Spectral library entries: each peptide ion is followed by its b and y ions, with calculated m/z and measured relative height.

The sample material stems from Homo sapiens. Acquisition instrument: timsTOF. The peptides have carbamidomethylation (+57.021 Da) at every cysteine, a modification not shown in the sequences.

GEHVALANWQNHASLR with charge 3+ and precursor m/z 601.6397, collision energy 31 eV
324.130,50.00 [b3]
375.235,36.35 [y3]
413.220,53.42 [y7^2]
446.272,87.50 [y4]
494.236,25.00 [b5]
563.281,43.19 [y9^2]
583.331,50.00 [y5]
678.357,57.96 [b7]
690.860,64.79 [y12^2]
697.374,53.42 [y6]
740.394,100.00 [y13^2]
758.358,73.88 [b14^2]
792.400,86.38 [b8]
808.924,52.29 [y14^2]
825.433,36.35 [y7]
1011.512,43.19 [y8]

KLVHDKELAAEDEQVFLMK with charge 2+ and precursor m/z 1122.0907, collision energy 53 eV
391.237,41.04 [y3]
478.314,100.00 [b4]
538.306,64.94 [y4]
593.341,50.00 [b5]
721.436,16.42 [b6]
850.478,17.91 [b7]
1105.636,23.88 [b10]
1209.582,20.15 [y10]
1234.679,24.62 [b11]

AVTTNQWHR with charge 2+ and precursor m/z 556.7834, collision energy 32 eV
312.178,38.26 [y2]
498.257,39.79 [y3]
615.310,24.49 [b6]
626.316,21.94 [y4]
740.359,64.31 [y5]
841.406,76.51 [y6]
938.448,33.67 [b8]
942.454,100.00 [y7]